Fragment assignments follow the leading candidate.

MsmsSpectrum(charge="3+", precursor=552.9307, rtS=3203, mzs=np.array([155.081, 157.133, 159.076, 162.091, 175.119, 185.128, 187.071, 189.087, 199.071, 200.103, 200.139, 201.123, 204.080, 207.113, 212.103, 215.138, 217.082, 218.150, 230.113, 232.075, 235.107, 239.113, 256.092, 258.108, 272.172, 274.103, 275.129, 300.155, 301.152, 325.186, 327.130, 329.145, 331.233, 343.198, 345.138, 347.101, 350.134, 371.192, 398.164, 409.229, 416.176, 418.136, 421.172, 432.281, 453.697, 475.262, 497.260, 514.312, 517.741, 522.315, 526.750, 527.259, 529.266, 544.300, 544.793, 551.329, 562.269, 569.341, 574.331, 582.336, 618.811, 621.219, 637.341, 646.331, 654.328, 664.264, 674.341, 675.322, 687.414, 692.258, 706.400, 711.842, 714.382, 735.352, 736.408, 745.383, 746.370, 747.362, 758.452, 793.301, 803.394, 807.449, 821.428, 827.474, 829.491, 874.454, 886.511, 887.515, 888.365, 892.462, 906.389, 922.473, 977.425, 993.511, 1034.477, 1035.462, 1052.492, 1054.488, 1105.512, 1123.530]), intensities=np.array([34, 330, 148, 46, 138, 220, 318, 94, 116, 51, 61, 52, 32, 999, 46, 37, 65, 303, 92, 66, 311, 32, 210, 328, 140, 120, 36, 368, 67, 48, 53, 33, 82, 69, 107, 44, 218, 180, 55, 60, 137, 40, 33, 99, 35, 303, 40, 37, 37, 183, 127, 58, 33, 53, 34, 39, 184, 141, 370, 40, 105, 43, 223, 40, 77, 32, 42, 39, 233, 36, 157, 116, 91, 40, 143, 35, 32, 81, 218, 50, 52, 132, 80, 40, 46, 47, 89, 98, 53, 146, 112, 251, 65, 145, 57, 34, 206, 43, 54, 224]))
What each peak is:
* 218.150 = y2
* 331.233 = y3
* 432.281 = y4
* 569.341 = y5
* 706.400 = y6
* 821.428 = y7
* 892.462 = y8
* 1052.492 = y9
* 526.750 = y9^2
* 1123.530 = y10
* 562.269 = y10^2
* 618.811 = y11^2
* 654.328 = y12^2
* 711.842 = y13^2
* 747.362 = y14^2
* 235.107 = b2
* 350.134 = b3
* 421.172 = b4
* 200.139 = y2-H2O
* 201.123 = y2-NH3
* 551.329 = y5-H2O
* 874.454 = y8-H2O
* 1034.477 = y9-H2O
* 1035.462 = y9-NH3
* 517.741 = y9-H2O^2
* 1105.512 = y10-H2O
* 207.113 = a2
* 258.108 = internal ADA
* 347.101 = internal C[Carbamidomethyl]AD
* 418.136 = internal AC[Carbamidomethyl]AD
Assignment: YADALAC[Carbamidomethyl]ADHHTIAK
Conf.: very high
Other possibilities: n/a
Monoisotopic mass: 1655.7726 Da
Precursor mass error: -1.4 ppm
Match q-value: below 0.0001
Protein match: Gamma-glutamylisopropylamide synthetase, putative (SPO2607, Q5LQ88)
Taxon: Ruegeria pomeroyi
Observed mass: 1655.770 Da
Order not fixed by the main ion series: A14-K15
Probable second peptide in the scan: IADAVDLHPR, charge 2, m/z 553.80; its peaks: y1 175.119, b2 185.128, y2 272.172, b3 300.155, b4 371.192, y3 409.229, y4 522.315, y5 637.341, y6 736.408, y7 807.449, y8 922.473, y9 993.511

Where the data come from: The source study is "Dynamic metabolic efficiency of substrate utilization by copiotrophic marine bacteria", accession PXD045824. The study's record names Alteromonas macleodii and Ruegeria pomeroyi DSS-3. Sample details: strain: DSS-3; material: cells; medium: acetate. Proteins were cut into peptides with trypsin. Spectrometer: Orbitrap Fusion.